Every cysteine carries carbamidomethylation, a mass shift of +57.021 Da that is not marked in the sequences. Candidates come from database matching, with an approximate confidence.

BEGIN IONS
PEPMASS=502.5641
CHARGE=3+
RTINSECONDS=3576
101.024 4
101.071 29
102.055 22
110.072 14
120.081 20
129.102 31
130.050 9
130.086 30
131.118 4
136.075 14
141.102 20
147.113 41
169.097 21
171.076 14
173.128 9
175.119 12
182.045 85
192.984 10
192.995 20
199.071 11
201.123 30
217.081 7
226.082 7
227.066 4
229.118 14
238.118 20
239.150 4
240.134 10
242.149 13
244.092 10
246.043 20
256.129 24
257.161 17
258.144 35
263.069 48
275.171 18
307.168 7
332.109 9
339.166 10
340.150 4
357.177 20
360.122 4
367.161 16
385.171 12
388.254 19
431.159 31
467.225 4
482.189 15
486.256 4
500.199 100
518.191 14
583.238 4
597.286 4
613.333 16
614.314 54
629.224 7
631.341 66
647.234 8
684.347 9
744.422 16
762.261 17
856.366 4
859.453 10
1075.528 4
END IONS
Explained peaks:
y1	147.113
y2	275.171
y3	388.254
y5	631.341
y6	744.422
y7	859.453
y9	1075.528
b2	263.069
b3	360.122
b4	431.159
b5	518.191
b6	647.234
b7	762.261
y1-H2O	129.102
y1-NH3	130.086
y2-H2O	257.161
y2-NH3	258.144
y4-NH3	486.256
y5-H2O	613.333
y5-NH3	614.314
y5-H2O++	307.168
b2-CH4SO	199.071
b4-CH4SO	367.161
b6-CH4SO	583.238
b6-H2O	629.224
int PAS-H2O	238.118
int PAS	256.129
int SED	332.109
int DLQ	357.177
int PASE	385.171
int PASED	500.199
imm Q	101.071
imm E	102.055
Putative IDs:
#1 DM[Oxidation]PASEDLQDLQK - 99%
Modifications: oxidation on M2 | Elemental formula: C61H100N16O26S | Calculated mass: 1504.6715 Da | Precursor error: -0.7 ppm | Intensity explained: 64% | From protein: Selenoprotein P (SELENOP, P49908) | Protein positions: 262-274 | Taxon: Homo sapiens | Neutral mass: 1504.670 Da

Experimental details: Organism(s): Homo sapiens. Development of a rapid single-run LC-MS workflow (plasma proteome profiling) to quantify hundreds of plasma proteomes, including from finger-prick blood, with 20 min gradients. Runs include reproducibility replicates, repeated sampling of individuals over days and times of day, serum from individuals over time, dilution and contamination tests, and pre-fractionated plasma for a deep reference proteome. The sample: extract: depleted plasma, basic reversed-phase peptide fraction; fraction: 8. Proteins were cut into peptides with trypsin. Fragmented using HCD.